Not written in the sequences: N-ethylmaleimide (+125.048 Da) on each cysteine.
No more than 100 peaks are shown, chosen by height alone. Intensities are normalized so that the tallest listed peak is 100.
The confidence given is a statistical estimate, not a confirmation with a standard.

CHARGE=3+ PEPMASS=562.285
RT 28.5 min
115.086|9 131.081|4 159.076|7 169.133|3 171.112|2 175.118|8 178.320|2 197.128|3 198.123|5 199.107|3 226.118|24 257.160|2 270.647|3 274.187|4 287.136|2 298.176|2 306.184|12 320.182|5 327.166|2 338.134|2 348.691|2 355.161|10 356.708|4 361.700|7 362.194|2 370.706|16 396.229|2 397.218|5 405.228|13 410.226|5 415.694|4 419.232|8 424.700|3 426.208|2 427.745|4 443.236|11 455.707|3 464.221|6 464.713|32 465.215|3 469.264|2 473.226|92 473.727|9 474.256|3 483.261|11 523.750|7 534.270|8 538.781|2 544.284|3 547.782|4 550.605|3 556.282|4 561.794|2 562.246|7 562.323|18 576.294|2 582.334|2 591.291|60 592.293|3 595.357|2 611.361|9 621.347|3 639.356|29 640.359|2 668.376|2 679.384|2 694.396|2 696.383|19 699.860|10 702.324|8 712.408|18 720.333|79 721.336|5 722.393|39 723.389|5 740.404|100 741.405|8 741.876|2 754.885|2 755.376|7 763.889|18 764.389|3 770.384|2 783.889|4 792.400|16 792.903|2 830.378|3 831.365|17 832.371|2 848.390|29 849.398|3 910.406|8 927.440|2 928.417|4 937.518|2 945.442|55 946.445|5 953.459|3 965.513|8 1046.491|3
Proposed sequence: TGQRPVTPQEGEMVR
How sure: 0.99
Mods: none
Elemental formula: C69H117N23O24S
Monoisotopic mass: 1683.8363 Da
Explained intensity: 88%
Cleavages seen: 14 of 14
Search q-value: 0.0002
Measured neutral mass: 1683.833 Da
Peaks accounted for: 740.404 -> b7 | 473.226 -> y8(2+) | 720.333 -> y6 | 591.291 -> y5 | 945.442 -> y8 | 722.393 -> b7-H2O | 464.713 -> y8-NH3(2+) | 639.356 -> b6 | 848.390 -> y7 | 226.118 -> PQ internal | 763.889 -> y13(2+) | 712.408 -> a7 | 831.365 -> y7-NH3 | 370.706 -> b7(2+) | 792.400 -> y14(2+) | 405.228 -> y3 | 443.236 -> b4 | 483.261 -> b9(2+) | 355.161 -> PQE internal | 699.860 -> y12(2+) | 473.727 -> y8(2+)+i | 611.361 -> a6 | 741.405 -> b7+i | 175.118 -> y1 | 965.513 -> b9 | 534.270 -> y4 | 702.324 -> y6-H2O | 419.232 -> b8(2+) | 523.750 -> y9(2+) | 361.700 -> b7-H2O(2+) | 159.076 -> b2 | 755.376 -> y13-NH3(2+) | 464.221 -> y8-H2O(2+) | 198.123 -> PQ-CO internal | 320.182 -> b6(2+) | 410.226 -> b8-H2O(2+) | 721.336 -> y6+i | 946.445 -> y8+i | 556.282 -> precursor-H2O(3+) | 131.081 -> a2 | 415.694 -> y7-H2O(2+) | 547.782 -> b10(2+) | 274.187 -> y2 | 928.417 -> y8-NH3 | 783.889 -> y14-NH3(2+) | 465.215 -> y8-NH3(2+)+i | 474.256 -> b9-H2O(2+) | 592.293 -> y5+i | 849.398 -> y7+i | 830.378 -> y7-H2O | 621.347 -> b6-H2O | 1046.491 -> y9 | 764.389 -> y13(2+)+i | 169.133 -> PV-CO internal | 199.107 -> TP internal | 270.647 -> b5(2+) | 424.700 -> y7(2+) | 197.128 -> PV internal | 327.166 -> TPQ internal | 754.885 -> y13-H2O(2+) | 362.194 -> b7-NH3(2+) | 792.903 -> y14(2+)+i | 832.371 -> y7-NH3+i | 287.136 -> b3 | 298.176 -> PVT internal | 257.160 -> y2-NH3 | 538.781 -> b10-H2O(2+) | 171.112 -> TP-CO internal | 927.440 -> y8-H2O | 576.294 -> b11(2+) | 426.208 -> b4-NH3 | 937.518 -> a9 | 640.359 -> b6+i

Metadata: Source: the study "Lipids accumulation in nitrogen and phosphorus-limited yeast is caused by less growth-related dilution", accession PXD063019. The study's record names Yarrowia lipolytica and Rhodotorula toruloides. Experimental condition: strain: IFO0880; material: cells; method: label-free data-dependent acquisition, Orbitrap Fusion Lumos. Proteolysis: trypsin. Fragmentation by HCD.